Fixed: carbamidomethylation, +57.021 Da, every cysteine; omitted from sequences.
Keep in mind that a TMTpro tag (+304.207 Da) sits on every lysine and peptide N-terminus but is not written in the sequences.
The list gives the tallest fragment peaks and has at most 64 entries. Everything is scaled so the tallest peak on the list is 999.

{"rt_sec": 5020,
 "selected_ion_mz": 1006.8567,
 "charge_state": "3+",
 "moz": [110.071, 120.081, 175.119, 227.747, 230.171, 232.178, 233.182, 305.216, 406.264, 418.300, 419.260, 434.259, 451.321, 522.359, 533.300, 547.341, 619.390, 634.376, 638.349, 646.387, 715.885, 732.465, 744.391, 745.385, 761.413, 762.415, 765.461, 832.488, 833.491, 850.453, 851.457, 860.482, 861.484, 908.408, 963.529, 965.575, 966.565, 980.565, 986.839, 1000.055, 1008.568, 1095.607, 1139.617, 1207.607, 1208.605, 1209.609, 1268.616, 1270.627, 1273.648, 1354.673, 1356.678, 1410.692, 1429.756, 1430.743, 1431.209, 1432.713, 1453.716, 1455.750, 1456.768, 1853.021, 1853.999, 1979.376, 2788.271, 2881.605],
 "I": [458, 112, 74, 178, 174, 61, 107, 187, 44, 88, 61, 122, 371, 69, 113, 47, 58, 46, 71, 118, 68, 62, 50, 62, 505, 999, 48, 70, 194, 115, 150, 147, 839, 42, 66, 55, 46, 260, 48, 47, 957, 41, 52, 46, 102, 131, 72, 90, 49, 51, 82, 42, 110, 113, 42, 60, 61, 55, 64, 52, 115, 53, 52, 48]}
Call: ELSTDIEDFVHPGHGDLSGWAK - 99%
PTMs: only the fixed ones
Calculated monoisotopic mass: 3017.5380 Da
Intensity explained: 20%
Bond coverage: 11 of 21
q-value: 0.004
Protein: Uracil-DNA glycosylase (UNG, P13051)
Location: 185-206
Observed mass: 3017.548 Da
What each peak is: imm(H) at 110.07; imm(F) at 120.08; whole tag at 305.22; a1+ at 406.26; b1+ at 434.26; y1+ at 451.32; y2+ at 522.36; b2+ at 547.34; b3+ at 634.38; y4+ at 765.46; b5+ at 850.45; b6+ at 963.53; y6+ at 965.58; b8+ at 1207.61; b9+ at 1354.67

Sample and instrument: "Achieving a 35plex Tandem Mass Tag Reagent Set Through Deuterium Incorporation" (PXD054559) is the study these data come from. The sample is from Homo sapiens. Enzyme used for proteolysis: trypsin. Ion dissociation was performed by HCD.